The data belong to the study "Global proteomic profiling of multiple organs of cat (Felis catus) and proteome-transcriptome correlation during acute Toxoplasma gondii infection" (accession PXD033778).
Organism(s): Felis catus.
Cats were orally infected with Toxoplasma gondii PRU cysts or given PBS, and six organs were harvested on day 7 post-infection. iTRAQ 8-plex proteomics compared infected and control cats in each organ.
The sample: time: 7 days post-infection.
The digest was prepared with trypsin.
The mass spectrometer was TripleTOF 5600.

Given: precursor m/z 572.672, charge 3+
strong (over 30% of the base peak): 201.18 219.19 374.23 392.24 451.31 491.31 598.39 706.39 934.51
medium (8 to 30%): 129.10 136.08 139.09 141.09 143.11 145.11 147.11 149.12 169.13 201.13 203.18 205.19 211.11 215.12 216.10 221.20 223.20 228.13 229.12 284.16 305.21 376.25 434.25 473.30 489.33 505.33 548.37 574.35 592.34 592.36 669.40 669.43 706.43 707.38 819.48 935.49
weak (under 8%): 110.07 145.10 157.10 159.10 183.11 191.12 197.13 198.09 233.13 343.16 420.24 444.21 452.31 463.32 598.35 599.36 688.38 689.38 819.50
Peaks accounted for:
- 451.31: y1
- 598.39: y2
- 669.43: y3
- 392.24: b1
- 491.31: b2
- 592.36: b3
- 706.39: b4
- 819.48: b5
- 934.51: b6
- 473.30: b2-H2O
- 574.35: b3-H2O
- 688.38: b4-H2O
- 689.38: b4-NH3
- 463.32: a2
- 228.13: internal NL
- 229.12: internal LD
- 343.16: internal NLD
- 305.21: cleaved tag
Leading candidate: [iTRAQ8plex]-SVTNLDLAFK[iTRAQ8plex] - 0.99
Formula: C64[13C]14H130N18[15N]2O22
Share of listed intensity explained: 49%
Bonds covered: 9 of 9
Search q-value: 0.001
Precursor neutral mass: 1714.994 Da